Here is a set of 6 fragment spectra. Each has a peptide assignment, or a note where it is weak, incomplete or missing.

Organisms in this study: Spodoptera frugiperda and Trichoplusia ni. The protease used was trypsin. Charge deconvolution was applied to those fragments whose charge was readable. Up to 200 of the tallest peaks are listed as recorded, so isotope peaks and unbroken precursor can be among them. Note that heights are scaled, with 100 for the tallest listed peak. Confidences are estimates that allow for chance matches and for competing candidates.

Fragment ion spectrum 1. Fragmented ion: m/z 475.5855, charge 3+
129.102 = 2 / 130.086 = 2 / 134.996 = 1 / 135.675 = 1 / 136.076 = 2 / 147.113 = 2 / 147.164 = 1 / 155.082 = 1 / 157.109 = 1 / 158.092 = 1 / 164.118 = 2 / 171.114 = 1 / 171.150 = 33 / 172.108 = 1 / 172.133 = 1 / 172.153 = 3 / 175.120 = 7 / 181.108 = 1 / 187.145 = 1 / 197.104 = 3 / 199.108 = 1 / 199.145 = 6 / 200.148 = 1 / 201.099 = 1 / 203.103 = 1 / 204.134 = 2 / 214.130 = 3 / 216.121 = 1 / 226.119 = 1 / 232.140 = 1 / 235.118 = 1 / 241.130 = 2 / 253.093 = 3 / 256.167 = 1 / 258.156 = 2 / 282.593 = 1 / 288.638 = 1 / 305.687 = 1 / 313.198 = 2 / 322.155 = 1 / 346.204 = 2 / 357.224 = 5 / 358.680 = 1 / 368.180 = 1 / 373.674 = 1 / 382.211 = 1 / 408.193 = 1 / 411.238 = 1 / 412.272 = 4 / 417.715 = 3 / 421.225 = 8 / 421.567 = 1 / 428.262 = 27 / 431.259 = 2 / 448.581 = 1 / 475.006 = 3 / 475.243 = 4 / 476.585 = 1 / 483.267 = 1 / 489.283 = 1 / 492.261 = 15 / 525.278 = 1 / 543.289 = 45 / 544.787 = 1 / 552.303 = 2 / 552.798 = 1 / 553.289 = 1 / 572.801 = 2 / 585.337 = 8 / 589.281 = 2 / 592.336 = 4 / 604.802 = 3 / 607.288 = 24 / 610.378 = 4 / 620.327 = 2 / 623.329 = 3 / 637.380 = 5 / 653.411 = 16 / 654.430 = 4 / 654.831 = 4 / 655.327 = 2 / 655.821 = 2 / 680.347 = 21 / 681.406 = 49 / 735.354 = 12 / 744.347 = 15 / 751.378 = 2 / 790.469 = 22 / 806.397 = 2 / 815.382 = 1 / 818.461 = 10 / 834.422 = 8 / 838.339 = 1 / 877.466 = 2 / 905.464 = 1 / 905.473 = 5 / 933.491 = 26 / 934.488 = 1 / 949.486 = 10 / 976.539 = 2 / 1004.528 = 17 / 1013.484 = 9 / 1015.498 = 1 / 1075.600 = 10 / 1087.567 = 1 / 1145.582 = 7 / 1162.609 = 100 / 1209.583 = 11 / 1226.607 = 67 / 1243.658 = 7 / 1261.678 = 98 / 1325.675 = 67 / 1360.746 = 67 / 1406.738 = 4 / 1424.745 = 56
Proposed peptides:
* VVGRPTAHDAVM[Oxidation]R: 99%
Chemical formula: C59H101N21O18S
Calculated monoisotopic mass: 1423.7354 Da
Cleavages seen: 11 of 12
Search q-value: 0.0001
Assigned peaks: 175.12 [y_1]; 322.16 [y_2]; 421.23 [y_3]; 492.26 [y_4]; 607.29 [y_5]; 744.35 [y_6]; 815.38 [y_7]; 408.19 [y_7 2+]; 1013.48 [y_9]; 1226.61 [y_11]; 1325.68 [y_12]; 199.15 [b_2]; 256.17 [b_3]; 412.27 [b_4]; 305.69 [b_6 2+]; 681.41 [b_7]; 818.46 [b_8]; 933.49 [b_9]; 1004.53 [b_10]; 552.30 [b_11 2+]; 157.11 [y_1-H2O]; 158.09 [y_1-NH3]; 258.16 [y_2-CH4SO]; 357.22 [y_3-CH4SO]; 428.26 [y_4-CH4SO]; 543.29 [y_5-CH4SO]; 589.28 [y_5-H2O]; 680.35 [y_6-CH4SO]; 949.49 [y_9-CH4SO]; 1162.61 [y_11-CH4SO]; 1209.58 [y_11-NH3]; 604.80 [y_11-H2O 2+]; 1261.68 [y_12-CH4SO]; 654.83 [y_12-NH3 2+]; 171.15 [a_2]; 653.41 [a_7]; 790.47 [a_8]; 976.54 [a_10]; 1424.75 [precursor]; 171.11 [int. AV]; 199.11 [int. PT]; 214.13 [int. GR]; 253.09 [int. HD]; 313.20 [int. VGR]; 172.15 [a_2 13C]; 200.15 [b_2 13C]; 655.33 [y_12-NH3 2+ 13C]; 934.49 [b_9 13C]

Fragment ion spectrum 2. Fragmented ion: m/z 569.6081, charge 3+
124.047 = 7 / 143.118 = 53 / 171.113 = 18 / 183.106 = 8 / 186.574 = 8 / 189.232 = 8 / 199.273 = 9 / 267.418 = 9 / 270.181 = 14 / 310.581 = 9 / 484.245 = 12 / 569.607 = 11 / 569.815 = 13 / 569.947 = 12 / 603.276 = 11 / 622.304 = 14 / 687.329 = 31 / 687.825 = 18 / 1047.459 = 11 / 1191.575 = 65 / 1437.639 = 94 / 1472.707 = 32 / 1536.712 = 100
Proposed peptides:
* GLVMDHGTRHPDM[Oxidation]PK: 90%
Chemical formula: C71H115N23O22S2
Calculated monoisotopic mass: 1705.8028 Da
Cleavages seen: 5 of 14
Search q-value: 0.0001
Assigned peaks: 603.28 [y_5]; 1191.58 [y_10]; 1437.64 [y_12]; 1536.71 [y_13]; 171.11 [b_2]; 270.18 [b_3]; 484.25 [b_9 2+]; 1472.71 [y_13-CH4SO]; 143.12 [a_2]; 569.61 [precursor 3+]; 569.95 [precursor 3+ 13C]

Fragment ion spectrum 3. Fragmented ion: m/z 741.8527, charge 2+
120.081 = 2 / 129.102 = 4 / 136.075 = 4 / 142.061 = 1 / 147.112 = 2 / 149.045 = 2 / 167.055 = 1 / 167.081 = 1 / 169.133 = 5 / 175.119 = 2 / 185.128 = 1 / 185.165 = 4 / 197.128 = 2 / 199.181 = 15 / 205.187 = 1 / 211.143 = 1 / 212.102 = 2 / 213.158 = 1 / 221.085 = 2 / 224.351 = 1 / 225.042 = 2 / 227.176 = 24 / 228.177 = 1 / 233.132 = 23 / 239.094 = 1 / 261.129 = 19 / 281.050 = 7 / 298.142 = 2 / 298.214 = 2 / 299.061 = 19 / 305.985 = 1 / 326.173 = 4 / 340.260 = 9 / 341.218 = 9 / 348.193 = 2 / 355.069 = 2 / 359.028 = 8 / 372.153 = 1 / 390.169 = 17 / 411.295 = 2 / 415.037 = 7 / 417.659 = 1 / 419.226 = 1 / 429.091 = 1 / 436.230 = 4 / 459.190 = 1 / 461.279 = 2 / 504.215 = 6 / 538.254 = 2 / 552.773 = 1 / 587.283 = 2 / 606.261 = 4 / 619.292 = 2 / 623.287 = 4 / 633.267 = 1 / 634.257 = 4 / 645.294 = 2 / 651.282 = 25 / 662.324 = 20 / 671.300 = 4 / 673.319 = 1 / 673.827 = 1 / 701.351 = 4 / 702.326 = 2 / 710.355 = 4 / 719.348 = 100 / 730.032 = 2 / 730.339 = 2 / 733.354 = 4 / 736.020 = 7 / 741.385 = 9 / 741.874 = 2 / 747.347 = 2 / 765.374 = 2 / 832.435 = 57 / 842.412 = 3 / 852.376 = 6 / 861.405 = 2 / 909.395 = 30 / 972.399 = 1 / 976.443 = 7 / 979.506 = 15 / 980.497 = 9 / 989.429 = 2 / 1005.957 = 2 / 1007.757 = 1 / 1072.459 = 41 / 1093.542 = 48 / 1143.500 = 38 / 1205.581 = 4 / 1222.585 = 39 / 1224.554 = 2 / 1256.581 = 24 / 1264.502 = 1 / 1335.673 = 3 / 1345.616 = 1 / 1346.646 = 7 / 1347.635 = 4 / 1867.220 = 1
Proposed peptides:
* M[Oxidation]LENFIGPENFR: 99%
Chemical formula: C66H99N17O20S
Calculated monoisotopic mass: 1481.6973 Da
Cleavages seen: 9 of 11
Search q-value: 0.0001
Assigned peaks: 175.12 [y_1]; 436.23 [y_3]; 662.32 [y_5]; 719.35 [y_6]; 832.44 [y_7]; 979.51 [y_8]; 1093.54 [y_9]; 1222.59 [y_10]; 1335.67 [y_11]; 261.13 [b_2]; 390.17 [b_3]; 504.22 [b_4]; 651.28 [b_5]; 645.29 [y_5-NH3]; 702.33 [y_6-NH3]; 1205.58 [y_10-NH3]; 197.13 [b_2-CH4SO]; 326.17 [b_3-CH4SO]; 372.15 [b_3-H2O]; 587.28 [b_5-CH4SO]; 633.27 [b_5-H2O]; 634.26 [b_5-NH3]; 747.35 [b_6-NH3]; 1143.50 [b_10-H2O]; 233.13 [a_2]; 623.29 [a_5]; 733.35 [precursor-NH3 2+]; 120.08 [Imm-F]

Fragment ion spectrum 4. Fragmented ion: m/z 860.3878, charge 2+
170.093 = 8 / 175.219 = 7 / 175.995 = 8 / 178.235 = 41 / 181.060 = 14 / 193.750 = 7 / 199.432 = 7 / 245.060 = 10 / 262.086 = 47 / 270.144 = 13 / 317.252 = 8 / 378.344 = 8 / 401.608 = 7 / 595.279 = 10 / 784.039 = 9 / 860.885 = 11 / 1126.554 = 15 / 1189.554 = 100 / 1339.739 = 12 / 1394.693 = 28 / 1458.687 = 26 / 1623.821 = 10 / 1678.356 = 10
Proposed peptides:
* NM[Oxidation]PATPPTADREEM[Oxidation]K: 60%
Assigned peaks: 1189.55 [y_10]; 595.28 [y_10 2+]; 1458.69 [y_13]; 262.09 [b_2]; 1394.69 [y_13-CH4SO]; 245.06 [b_2-NH3]; 270.14 [int. PAT]

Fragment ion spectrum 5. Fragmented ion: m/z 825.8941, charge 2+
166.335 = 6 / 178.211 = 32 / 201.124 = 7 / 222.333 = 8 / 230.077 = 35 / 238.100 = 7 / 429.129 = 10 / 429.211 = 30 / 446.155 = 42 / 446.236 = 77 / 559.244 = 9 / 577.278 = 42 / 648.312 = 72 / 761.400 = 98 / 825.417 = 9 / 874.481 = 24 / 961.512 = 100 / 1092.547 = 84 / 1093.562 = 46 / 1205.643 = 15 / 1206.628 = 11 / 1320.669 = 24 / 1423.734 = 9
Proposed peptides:
* NDTDIMSLLAMPSSR: 99%
Chemical formula: C67H115N19O25S2
Calculated monoisotopic mass: 1649.7753 Da
Cleavages seen: 10 of 14
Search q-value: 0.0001
Assigned peaks: 446.24 [y_4]; 577.28 [y_5]; 648.31 [y_6]; 761.40 [y_7]; 874.48 [y_8]; 961.51 [y_9]; 1092.55 [y_10]; 1205.64 [y_11]; 1320.67 [y_12]; 230.08 [b_2]; 446.16 [b_4]; 559.24 [b_5]; 429.21 [y_4-NH3]; 429.13 [b_4-NH3]; 201.12 [int. SL]

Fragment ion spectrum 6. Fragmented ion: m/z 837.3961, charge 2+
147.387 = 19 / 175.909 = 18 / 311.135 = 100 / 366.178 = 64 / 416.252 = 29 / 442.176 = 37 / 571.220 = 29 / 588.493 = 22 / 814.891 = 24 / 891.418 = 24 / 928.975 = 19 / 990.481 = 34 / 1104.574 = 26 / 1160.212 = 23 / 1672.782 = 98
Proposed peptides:
* [Gln->pyro-Glu]-QAAGMEIVMQESPTAK: 90%
Chemical formula: C70H116N18O25S2
Calculated monoisotopic mass: 1672.7800 Da
Cleavages seen: 5 of 15
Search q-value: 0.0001
Assigned peaks: 416.25 [y_4]; 891.42 [y_8]; 311.14 [b_4]; 442.18 [b_5]; 571.22 [b_6]